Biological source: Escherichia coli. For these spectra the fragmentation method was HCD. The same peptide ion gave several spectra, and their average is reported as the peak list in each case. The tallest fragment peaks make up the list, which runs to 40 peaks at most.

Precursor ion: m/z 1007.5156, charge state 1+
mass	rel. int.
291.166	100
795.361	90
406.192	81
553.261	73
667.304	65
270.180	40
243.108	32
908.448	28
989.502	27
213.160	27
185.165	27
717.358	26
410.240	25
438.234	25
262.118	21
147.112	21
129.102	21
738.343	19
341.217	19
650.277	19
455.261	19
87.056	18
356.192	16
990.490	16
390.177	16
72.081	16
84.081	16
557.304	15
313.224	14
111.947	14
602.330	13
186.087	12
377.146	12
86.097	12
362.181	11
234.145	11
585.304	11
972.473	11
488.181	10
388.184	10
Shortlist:
1) VLGANFDGSK (confidence 99%)
Modified residues: none
Elemental formula: C44H70N12O15
Calculated mass: 1006.5084 Da
Matched intensity: 92%
Bond coverage: 9 of 9
Species: Escherichia coli
Order not shown by the fragments: none
Annotation: [(147.112, "y1+ +K"), (234.145, "y2+ +S"), (291.166, "y3+ +G"), (406.192, "y4+ +D"), (553.261, "y5+ +F"), (667.304, "y6+ +N"), (738.343, "y7+ +A"), (795.361, "y8+ +G"), (908.448, "y9+ +L"), (213.160, "b2+ +VL"), (270.180, "b3+ +G"), (341.217, "b4+ +A"), (455.261, "b5+ +N"), (602.330, "b6+ +F"), (717.358, "b7+ +D"), (129.102, "y1-H2O+"), (388.184, "y4-H2O+"), (650.277, "y6-NH3+"), (438.234, "b5-NH3+"), (585.304, "b6-NH3+"), (185.165, "a2+"), (313.224, "a4+"), (989.502, "parent-H2O+"), (990.490, "parent-NH3+"), (186.087, "internal AN"), (243.108, "internal GAN"), (262.118, "internal NF"), (356.192, "internal LGAN"), (377.146, "internal NFD"), (390.177, "internal GANF"), (72.081, "imm. V"), (84.081, "imm. K-NH3"), (86.097, "imm. L/I"), (87.056, "imm. N")]